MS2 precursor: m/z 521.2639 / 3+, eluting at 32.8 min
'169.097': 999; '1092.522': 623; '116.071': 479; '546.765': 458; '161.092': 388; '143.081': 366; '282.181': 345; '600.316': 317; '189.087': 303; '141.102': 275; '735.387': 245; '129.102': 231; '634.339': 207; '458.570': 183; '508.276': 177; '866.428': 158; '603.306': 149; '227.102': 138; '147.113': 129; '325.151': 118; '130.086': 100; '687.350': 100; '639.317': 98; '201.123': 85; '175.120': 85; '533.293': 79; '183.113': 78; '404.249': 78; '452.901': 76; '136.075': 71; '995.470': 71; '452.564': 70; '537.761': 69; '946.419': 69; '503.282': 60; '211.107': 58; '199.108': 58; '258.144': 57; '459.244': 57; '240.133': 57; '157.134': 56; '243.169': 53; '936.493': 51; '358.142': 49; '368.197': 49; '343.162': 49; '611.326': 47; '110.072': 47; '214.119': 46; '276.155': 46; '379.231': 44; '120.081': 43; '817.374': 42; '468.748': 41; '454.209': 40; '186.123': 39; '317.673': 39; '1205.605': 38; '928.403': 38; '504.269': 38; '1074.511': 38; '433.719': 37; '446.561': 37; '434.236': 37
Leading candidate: STPALPEMTTEKEK (confidence 99%)
Molecular formula: C66H112N16O25S | Calculated mass: 1560.7705 Da | Precursor error: -0.4 ppm | Bonds covered: 11 of 13
Peaks accounted for: y9 at 1092.522, y9^2+ at 546.765, a2 at 161.092, internal PAL at 282.181, b2 at 189.087, y6 at 735.387, y1-18 at 129.102, y5 at 634.339, y12^3+ at 458.570, internal PALPE at 508.276, y7 at 866.428, y10^2+ at 603.306, y1 at 147.113, y1-17 at 130.086, y12^2+ at 687.350, internal PALPEM at 639.317, y4 at 533.293, y3 at 404.249, y8 at 995.470, y9-18^2+ at 537.761, a3 at 258.144, internal PEM at 358.142, y6^2+ at 368.197, y2 at 276.155, internal PALP at 379.231, y5^2+ at 317.673, y10 at 1205.605, y9-18 at 1074.511, y7^2+ at 433.719

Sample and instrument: Source organism: Maribacter sp. MAR_2009_72. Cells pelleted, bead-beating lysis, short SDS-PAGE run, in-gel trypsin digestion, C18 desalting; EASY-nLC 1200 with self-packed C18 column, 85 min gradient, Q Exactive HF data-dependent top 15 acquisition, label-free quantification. The protein sample was treated with trypsin for digestion. The instrument was Q Exactive HF, and the fragmentation method was HCD.